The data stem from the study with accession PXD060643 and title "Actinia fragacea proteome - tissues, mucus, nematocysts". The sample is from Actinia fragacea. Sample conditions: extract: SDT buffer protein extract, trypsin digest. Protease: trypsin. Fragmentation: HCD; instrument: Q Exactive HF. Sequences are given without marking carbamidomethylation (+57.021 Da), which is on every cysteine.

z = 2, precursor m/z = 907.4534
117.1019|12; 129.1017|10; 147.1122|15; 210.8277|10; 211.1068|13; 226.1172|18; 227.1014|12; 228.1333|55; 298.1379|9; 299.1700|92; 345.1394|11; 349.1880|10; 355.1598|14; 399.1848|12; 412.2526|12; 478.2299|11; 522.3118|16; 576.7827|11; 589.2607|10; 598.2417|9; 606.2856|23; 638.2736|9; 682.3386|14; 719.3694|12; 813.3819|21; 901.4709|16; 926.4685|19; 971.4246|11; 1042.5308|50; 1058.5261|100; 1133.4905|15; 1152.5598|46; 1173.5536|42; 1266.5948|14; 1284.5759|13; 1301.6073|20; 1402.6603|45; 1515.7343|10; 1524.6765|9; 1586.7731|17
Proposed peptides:
#1 VQALTQDPNQIQEAMK	99%
Formula: C76H128N22O27S; Calculated monoisotopic mass: 1812.9040 Da; Matched intensity: 60%; Protein: La-related protein 1B-like (LOC116291868, A0A6P8HJB4); Location: 359-374; Measured neutral mass: 1812.892 Da
Fragment matches: 1058.5261 y9 | 299.1700 b3 | 228.1333 b2 | 1402.6603 y12 | 1173.5536 y10 | 606.2856 y5 | 1301.6073 y11 | 1586.7731 y14 | 147.1122 y1 | 211.1068 b2-NH3 | 1284.5759 y11-NH3 | 412.2526 b4 | 719.3694 y6 | 478.2299 y4 | 345.1394 int TQD | 1515.7343 y13 | 129.1017 y1-H2O | 589.2607 y5-NH3 | 349.1880 y3